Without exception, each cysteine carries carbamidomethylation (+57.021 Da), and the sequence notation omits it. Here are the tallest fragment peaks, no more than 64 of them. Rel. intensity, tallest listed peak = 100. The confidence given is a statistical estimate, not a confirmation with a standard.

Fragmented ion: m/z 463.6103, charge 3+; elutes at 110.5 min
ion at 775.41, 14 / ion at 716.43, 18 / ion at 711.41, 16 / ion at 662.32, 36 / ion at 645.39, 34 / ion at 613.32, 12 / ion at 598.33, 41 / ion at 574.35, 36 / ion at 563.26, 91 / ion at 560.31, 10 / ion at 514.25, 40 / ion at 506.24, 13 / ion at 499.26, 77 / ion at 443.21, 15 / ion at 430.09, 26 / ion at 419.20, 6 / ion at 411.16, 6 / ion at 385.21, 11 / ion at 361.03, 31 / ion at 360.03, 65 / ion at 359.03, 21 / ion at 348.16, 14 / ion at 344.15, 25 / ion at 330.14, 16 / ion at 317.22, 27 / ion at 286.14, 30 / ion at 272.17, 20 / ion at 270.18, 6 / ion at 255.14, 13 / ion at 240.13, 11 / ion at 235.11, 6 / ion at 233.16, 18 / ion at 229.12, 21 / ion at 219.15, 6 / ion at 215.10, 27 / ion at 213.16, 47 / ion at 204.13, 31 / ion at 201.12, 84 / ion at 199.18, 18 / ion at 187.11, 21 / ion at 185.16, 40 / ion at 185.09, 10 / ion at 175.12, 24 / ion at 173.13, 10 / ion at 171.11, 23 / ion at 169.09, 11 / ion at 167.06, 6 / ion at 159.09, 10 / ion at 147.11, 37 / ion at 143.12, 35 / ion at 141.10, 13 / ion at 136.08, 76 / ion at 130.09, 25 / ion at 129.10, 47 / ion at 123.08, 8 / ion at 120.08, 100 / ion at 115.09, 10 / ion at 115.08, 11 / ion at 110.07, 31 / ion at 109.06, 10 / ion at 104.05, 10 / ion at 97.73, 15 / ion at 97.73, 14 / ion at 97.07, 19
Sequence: VLIPSYAAGSIIGK - 0.99
PTMs: none; Calculated monoisotopic mass: 1387.8075 Da; Bonds covered: 7 of 13; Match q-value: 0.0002; Precursor neutral mass: 1387.809 Da; Order not shown by the fragments: V1-L2, I3-Y6, G9-I11
Fragment annotation: 136.08 is Y immonium; 129.10 is y1-H2O; 213.16 is b2; 185.16 is a2; 147.11 is y1; 574.35 is y6; 645.39 is y7; 204.13 is y2; 317.22 is y3; 130.09 is y1-NH3; 187.11 is y2-NH3; 716.43 is y8; 330.14 is internal PSY-H2O; 348.16 is internal PSY
Probably mixed in: DLDVAVLVGSM(+15.99)PR (3+), giving 175.12 is y1; 229.12 is b2; 272.17 is y2; 344.15 is b3; 443.21 is b4; 506.24 is y4; 514.25 is b5; 563.26 is y5; 613.32 is b6; 662.32 is y6; 775.41 is y7

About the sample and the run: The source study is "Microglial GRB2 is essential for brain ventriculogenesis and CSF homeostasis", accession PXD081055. Sample source (organism): Mus musculus. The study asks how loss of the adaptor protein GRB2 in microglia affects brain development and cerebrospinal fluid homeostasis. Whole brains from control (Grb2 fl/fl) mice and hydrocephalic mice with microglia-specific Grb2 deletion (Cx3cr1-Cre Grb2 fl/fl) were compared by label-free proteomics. Conditions of this sample: material: whole brain; genotype: wild type (Grb2 fl/fl control). The digest was prepared with trypsin. Acquisition details: instrument Q Exactive Plus, fragmentation HCD.